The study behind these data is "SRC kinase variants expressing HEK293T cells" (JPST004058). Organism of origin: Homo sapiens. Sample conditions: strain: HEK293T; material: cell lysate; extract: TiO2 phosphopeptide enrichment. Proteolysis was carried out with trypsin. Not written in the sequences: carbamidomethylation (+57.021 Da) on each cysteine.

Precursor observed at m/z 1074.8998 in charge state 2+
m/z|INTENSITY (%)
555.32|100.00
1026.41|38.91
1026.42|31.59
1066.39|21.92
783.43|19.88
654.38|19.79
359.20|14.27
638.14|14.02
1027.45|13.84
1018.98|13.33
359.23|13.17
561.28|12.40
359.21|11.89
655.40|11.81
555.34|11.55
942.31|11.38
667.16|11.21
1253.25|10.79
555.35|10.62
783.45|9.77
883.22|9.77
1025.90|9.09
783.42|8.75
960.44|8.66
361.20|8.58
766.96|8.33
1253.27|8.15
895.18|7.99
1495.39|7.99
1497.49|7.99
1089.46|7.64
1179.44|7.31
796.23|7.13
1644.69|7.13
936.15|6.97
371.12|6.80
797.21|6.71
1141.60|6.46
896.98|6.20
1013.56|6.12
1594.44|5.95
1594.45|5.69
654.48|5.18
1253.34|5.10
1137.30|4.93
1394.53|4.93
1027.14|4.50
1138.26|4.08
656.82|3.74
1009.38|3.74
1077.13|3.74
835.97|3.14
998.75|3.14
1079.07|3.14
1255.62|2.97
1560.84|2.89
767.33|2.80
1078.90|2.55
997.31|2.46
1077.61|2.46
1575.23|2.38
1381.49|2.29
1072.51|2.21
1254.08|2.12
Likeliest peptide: GDS[+79.9663]ES[+79.9663]EEDEDLEVPVPSR (0.99)
Modifications: phosphorylation on S3 and phosphorylation on S5; Formula: C80H127N21O44P2; Calculated mass: 2147.7821 Da; Precursor mass error: +1.4 ppm; Intensity explained: 36%; From protein: cAMP-dependent protein kinase type II-alpha regulatory subunit (PRKAR2A, P13861); Residues: 76-93; Species: Homo sapiens
Peak identities:
* 359.20 = y3
* 371.12 = b4-H3PO4
* 555.32 = y5
* 654.38 = y6
* 667.16 = b6-H3PO4
* 783.43 = y7
* 1025.90 = prec-H3PO4^2
* 1066.39 = prec-NH3^2
* 1138.26 = b9
* 1253.27 = b10
* 1255.62 = y11
* 1495.39 = b12
* 1594.45 = b13